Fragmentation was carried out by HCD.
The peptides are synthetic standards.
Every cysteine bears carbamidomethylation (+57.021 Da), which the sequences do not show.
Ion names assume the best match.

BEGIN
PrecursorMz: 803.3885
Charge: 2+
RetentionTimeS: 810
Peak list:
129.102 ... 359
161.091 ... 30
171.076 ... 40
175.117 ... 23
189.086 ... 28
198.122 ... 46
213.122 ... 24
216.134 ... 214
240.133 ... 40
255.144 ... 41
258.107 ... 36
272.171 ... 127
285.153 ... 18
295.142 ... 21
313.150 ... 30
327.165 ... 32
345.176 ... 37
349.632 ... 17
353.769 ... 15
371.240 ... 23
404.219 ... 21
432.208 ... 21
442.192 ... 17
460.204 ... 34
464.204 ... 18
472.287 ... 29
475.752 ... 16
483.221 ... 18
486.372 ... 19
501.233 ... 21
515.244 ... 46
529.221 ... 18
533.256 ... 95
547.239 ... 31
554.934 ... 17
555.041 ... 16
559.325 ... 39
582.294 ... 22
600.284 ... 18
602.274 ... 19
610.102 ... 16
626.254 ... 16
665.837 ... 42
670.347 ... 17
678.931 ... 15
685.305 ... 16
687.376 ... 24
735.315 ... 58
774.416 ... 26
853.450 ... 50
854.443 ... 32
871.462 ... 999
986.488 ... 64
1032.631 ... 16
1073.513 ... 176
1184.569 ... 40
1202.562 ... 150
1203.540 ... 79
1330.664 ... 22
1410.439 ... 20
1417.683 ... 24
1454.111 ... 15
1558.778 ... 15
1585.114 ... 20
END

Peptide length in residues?
The peptide is 15 residues long.

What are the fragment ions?
- 175.117: y1
- 272.171: y2
- 371.240: y3
- 472.287: y4
- 559.325: y5
- 687.376: y6
- 774.416: y7
- 871.462: y8
- 986.488: y9
- 1073.513: y10
- 1202.562: y11
- 1330.664: y12
- 665.837: y12++
- 1417.683: y13
- 189.086: b2
- 404.219: b4
- 533.256: b5
- 735.315: b7
- 460.204: b9++
- 255.144: y2-NH3
- 670.347: y6-NH3
- 853.450: y8-H2O
- 854.443: y8-NH3
- 1184.569: y11-H2O
- 171.076: b2-H2O
- 258.107: b3-H2O
- 515.244: b5-H2O
- 602.274: b6-H2O
- 161.091: a2
- 198.122: int SK-H2O
- 216.134: int SK
- 295.142: int PSQ-H2O
- 313.150: int PSQ
- 327.165: int SKE-H2O
- 345.176: int SKE
- 432.208: int SSKE
- 501.233: int PSQST

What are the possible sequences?
TSSKESDPSQSTVPR [0.99]

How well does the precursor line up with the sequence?
The mass error is -1.1 ppm, as the calculated m/z is 803.3894.

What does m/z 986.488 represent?
The annotation at m/z 986.488 is y9, which stands for the last 9 residues (DPSQSTVPR), charge 1+.

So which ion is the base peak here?
Peak at m/z 871.462, assigned y8: the last 8 residues (PSQSTVPR), charge 1+.